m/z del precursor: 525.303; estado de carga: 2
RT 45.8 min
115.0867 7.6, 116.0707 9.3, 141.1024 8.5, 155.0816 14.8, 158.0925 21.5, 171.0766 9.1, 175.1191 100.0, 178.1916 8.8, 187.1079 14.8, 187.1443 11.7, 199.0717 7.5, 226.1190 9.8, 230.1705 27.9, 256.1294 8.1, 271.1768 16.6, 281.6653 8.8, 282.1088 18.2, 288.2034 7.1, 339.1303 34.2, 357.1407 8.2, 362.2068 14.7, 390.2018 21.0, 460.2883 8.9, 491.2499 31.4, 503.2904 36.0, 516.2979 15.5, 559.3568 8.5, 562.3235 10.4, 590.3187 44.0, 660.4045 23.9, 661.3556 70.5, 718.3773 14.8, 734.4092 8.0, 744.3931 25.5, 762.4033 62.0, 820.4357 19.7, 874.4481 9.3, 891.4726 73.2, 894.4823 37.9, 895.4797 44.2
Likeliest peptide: (tmt)-C(cam)TVATLR, probability 99%
Modifications: a TMT 6/10/11-plex tag on the N-terminus and carbamidomethylation on C1
Matched intensity: 56%
Backbone bonds with an ion: 6 of 6
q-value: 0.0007
From protein: Albumin (ALB, P02768)
Position in protein: 99-105
Species: Homo sapiens
Precursor neutral mass: 1048.591 Da
Cleavage: one end was not made by the enzyme
Residues the ladder does not order: none
Fragment matches:
ion	m/z
y1	175.1191
y2	288.2034
y4	460.2883
y5	559.3568
y6	660.4045
b1	390.2018
b2	491.2499
b3	590.3187
b4	661.3556
b5	762.4033
y1-17	158.0925
y2-17	271.1768
b5-18	744.3931
a1	362.2068
a3	562.3235
a5	734.4092
precursor-18(2+)	516.2979
tag ion	230.1705

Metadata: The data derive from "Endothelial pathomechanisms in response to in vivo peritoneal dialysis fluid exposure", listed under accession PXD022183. The origin of the sample is Homo sapiens. The study examines how exposure to conventional glucose-based peritoneal dialysis fluid changes the proteome of peritoneal vascular endothelium. Omental arterioles were micro-dissected from biopsies of children on peritoneal dialysis and of age-matched controls with normal renal function, then compared by TMT multiplexed proteomics; a parallel in vitro endothelial cell model tested dialysis fluid with and without alanyl-glutamine. Digested with trypsin. The instrument was Q Exactive, and the fragmentation method was HCD.